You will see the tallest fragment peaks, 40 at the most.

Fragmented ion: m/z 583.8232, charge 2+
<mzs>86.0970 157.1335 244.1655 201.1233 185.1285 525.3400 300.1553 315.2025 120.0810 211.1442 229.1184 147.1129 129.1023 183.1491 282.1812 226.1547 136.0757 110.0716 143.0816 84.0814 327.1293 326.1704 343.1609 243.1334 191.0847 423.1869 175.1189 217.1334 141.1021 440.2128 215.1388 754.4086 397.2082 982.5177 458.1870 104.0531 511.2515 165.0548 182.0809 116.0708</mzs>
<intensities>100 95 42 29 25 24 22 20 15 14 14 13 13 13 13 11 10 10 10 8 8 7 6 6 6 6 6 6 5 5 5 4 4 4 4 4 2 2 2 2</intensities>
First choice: AIDINDPLAPK
Conf.: 99%
Close rivals: none in contention
Calculated mass: 1165.6343 Da | Precursor error: -2.1 ppm | Protein's organism: Saccharomyces cerevisiae | Termini: one end was not made by the enzyme
Fragment matches: 84.0814 -> imm K-NH3, 86.0970 -> imm L/I, 129.1023 -> y1-H2O, 147.1129 -> y1, 157.1335 -> a2, 183.1491 -> internal PL-CO, 185.1285 -> b2, 201.1233 -> internal ID-CO, 211.1442 -> internal PL, 226.1547 -> y2-H2O, 229.1184 -> internal ID, 244.1655 -> y2, 282.1812 -> internal PLA, 300.1553 -> b3, 315.2025 -> y3, 326.1704 -> internal DPL, 327.1293 -> internal NDP, 343.1609 -> internal DIN, 397.2082 -> internal DPLA, 440.2128 -> internal INDP, 458.1870 -> internal DIND, 525.3400 -> y5, 754.4086 -> y7, 982.5177 -> y9

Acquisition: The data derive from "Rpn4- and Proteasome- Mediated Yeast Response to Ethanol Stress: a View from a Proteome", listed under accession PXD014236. The specimen is from Saccharomyces cerevisiae. Recorded for this sample: medium: YPD. The sample was digested using trypsin. Spectra were acquired on Q Exactive HF.